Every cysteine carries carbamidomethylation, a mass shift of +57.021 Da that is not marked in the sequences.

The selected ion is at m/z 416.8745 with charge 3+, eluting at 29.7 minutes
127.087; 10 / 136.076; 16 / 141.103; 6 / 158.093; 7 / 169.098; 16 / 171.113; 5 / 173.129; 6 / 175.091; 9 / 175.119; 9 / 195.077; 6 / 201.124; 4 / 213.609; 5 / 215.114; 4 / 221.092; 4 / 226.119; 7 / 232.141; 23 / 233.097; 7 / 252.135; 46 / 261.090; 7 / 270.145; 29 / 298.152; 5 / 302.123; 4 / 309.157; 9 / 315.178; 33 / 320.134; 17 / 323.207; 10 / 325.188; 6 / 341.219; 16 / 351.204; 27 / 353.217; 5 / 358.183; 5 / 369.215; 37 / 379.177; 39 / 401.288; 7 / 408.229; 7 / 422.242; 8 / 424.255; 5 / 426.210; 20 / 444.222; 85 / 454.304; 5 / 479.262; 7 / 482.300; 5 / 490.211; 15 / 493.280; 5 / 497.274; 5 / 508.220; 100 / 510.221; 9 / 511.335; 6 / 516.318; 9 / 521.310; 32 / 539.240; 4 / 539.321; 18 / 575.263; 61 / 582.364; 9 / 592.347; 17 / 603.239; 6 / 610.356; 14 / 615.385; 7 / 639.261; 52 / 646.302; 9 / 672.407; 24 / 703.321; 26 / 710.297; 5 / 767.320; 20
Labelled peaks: y(4)+ (508.220) | y(4)-CH4SO+ (444.222) | y(5)-CH4SO+ (575.263) | y(5)+ (639.261) | b(3)-H2O+ (252.135) | y(3)+ (379.177) | b(4)+ (369.215) | y(3)-CH4SO+ (315.178) | b(6)-H2O+ (521.310) | b(3)+ (270.145) | b(4)-H2O+ (351.204) | y(7)-CH4SO+ (703.321) | y(2)+ (232.141) | y(7)+ (767.320) | b(6)+ (539.321) | y(5)++ (320.134) | b(7)-H2O+ (592.347) | b(2)+ (169.098) | a(4)+ (341.219) | y(4)-H2O+ (490.211) | b(7)+ (610.356) | y(1)+ (175.119) | y(6)-CH4SO+ (646.302) | a(7)+ (582.364) | internal-ME-CO (233.097) | y(1)-NH3+ (158.093) | internal-ME (261.090) | internal-TV-CO (173.129) | a(2)+ (141.103) | y(6)+ (710.297) | b(5)+ (482.300) | internal-LG (171.113) | a(5)+ (454.304) | internal-TV (201.124) | y(2)-NH3+ (215.114)
First choice: PATVLGAMEM(ox)GR
Chance of being right: 99%
Modifications: oxidation on M10 | Chemical formula: C51H89N15O17S2 | Theoretical neutral mass: 1247.6002 Da | Explained intensity: 78% | Observed mass: 1247.602 Da

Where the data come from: The biological source of the sample is Homo sapiens. The peptides come from proteins digested with trypsin. Fragmentation used: HCD.